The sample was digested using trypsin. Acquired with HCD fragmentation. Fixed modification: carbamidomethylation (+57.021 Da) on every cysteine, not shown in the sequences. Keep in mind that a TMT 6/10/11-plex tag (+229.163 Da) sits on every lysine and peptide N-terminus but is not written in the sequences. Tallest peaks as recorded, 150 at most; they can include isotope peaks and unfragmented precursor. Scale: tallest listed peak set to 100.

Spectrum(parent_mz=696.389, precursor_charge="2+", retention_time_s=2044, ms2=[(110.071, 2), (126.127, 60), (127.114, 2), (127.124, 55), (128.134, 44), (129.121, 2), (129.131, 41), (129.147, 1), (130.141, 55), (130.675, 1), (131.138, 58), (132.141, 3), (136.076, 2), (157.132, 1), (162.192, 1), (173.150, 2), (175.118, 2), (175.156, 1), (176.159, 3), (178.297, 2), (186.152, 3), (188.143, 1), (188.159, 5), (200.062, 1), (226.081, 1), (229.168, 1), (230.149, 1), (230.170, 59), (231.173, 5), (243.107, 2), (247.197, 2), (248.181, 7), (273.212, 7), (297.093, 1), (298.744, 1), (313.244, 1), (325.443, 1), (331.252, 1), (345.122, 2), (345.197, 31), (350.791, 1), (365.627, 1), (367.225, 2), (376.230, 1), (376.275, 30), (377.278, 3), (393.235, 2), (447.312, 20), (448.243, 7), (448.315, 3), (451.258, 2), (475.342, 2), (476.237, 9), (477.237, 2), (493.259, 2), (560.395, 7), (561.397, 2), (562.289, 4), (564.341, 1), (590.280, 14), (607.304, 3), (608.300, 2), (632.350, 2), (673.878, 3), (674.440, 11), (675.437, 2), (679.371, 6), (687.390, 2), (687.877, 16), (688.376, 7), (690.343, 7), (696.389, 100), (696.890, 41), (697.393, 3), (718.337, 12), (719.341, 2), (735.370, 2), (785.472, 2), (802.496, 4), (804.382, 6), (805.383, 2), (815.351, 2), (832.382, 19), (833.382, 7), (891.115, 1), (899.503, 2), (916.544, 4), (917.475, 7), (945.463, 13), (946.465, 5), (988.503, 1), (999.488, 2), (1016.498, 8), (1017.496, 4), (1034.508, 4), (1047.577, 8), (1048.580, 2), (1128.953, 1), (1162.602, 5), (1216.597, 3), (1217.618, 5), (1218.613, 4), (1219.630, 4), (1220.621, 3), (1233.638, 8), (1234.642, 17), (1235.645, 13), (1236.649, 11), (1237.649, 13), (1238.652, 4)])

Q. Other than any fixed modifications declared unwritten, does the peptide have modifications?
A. Negative.

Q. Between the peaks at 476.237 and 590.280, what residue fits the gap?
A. The peaks are 114.043 apart, matching asparagine (N) with residue mass 114.043.

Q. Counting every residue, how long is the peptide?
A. 8 residues in total.

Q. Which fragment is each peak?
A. {"126.127": "reporter ion", "127.124": "reporter ion", "128.134": "reporter ion", "129.131": "reporter ion", "130.141": "reporter ion", "131.138": "reporter ion", "132.141": "reporter ion M+1", "230.170": "tag ion", "231.173": "tag ion M+1", "243.107": "internal NQ", "345.197": "b1", "376.275": "y1", "377.278": "y1 M+1", "393.235": "y5-NH3^2", "447.312": "y2", "448.243": "a2", "448.315": "y2 M+1", "476.237": "b2", "477.237": "b2 M+1", "560.395": "y3", "561.397": "y3 M+1", "562.289": "a3", "590.280": "b3", "674.440": "y4", "687.390": "prec-H2O^2", "687.877": "prec-NH3^2", "688.376": "prec-NH3^2 M+1", "690.343": "a4", "696.389": "prec^2", "696.890": "prec^2 M+1", "697.393": "prec^2 M+2", "718.337": "b4", "719.341": "b4 M+1", "785.472": "y5-NH3", "802.496": "y5", "804.382": "a5", "805.383": "a5 M+1", "815.351": "b5-NH3", "832.382": "b5", "833.382": "b5 M+1", "916.544": "y6", "917.475": "a6", "945.463": "b6", "946.465": "b6 M+1", "988.503": "a7", "1016.498": "b7", "1017.496": "b7 M+1", "1047.577": "y7", "1048.580": "y7 M+1"}

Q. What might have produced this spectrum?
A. DMNQNLAK (99%)

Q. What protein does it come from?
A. Monofunctional C1-tetrahydrofolate synthase, mitochondrial (Mthfd1l, Q3V3R1, Mus musculus), residues 112 to 119.

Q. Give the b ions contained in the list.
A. b1, b2, b3, b4, b5, b6 and b7.